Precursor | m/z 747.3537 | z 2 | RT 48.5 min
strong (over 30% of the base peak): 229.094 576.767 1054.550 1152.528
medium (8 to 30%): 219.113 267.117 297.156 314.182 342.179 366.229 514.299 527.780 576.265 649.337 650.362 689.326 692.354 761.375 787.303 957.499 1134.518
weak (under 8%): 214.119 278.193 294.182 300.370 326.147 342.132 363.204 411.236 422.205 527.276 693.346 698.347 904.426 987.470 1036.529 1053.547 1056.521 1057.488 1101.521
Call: GGNLPPVS(+79.97)PNDSGAK(+4.03) (0.90)
Elemental formula: C59H93[2H]4N18O25P | Theoretical neutral mass: 1492.6861 Da | Precursor error: +4.5 ppm | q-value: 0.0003 | Taxon: Homo sapiens | Measured neutral mass: 1492.693 Da | Residues whose order the peaks leave open: G1-N3, P5-S8, P9-D11, S12-K15
Explained peaks: 229.094 -> b3, 294.182 -> PPV internal, 314.182 -> a4, 342.179 -> b4, 366.229 -> y4, 422.205 -> b5-NH3, 527.780 -> y11-H3PO4++, 576.767 -> y11++, 692.354 -> y7, 761.375 -> y8-H3PO4, 957.499 -> y10-H3PO4, 1054.550 -> y11-H3PO4, 1134.518 -> y11-H2O, 1152.528 -> y11

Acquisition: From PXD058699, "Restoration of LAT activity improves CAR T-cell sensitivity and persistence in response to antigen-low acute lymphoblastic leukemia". The origin of the sample is Homo sapiens. Conditions of this sample: strain: Jurkat (CD22BBz CAR clone) co-incubated with NALM6; material: cells; time: 15 min co-incubation; extract: phosphopeptides (TiO2 and Fe-NTA enrichment); fraction: high pH fraction 11. Digestion was done with trypsin. Instrument: Q Exactive HF-X (fragmentation by HCD).